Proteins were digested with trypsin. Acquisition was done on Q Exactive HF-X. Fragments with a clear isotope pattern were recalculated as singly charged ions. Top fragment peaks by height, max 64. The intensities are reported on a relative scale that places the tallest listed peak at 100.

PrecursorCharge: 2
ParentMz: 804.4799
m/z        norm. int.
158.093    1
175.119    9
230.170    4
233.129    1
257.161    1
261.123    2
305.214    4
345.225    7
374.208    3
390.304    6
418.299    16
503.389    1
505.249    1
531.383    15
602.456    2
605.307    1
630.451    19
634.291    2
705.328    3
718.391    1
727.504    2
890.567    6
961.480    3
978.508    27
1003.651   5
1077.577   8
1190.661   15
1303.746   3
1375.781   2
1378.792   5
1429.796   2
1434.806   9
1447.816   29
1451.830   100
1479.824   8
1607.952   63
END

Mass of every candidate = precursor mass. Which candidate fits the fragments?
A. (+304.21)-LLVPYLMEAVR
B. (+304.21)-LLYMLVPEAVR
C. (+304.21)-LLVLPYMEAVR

A, that is, (+304.21)-LLVPYLMEAVR. A count of matched b and y ions gives 13 for A, 6 for B and 10 for C.

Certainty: 99%
Peak labels: {"y1+": 175.119, "y3+": 345.225, "y5+": 605.307, "y6+": 718.391, "y8+": 978.508, "y9+": 1077.577, "y10+": 1190.661, "b1+": 418.299, "b2+": 531.383, "b3+": 630.451, "b4+": 727.504, "b5+": 890.567, "b6+": 1003.651, "y1-NH3+": 158.093, "y2-NH3+": 257.161, "y8-NH3+": 961.480, "a1+": 390.304, "a2+": 503.389, "a3+": 602.456, "p+": 1607.952, "int PYL": 374.208, "int PYLM": 505.249, "int PYLME": 634.291, "int PYLMEA": 705.328, "whole tag": 305.214}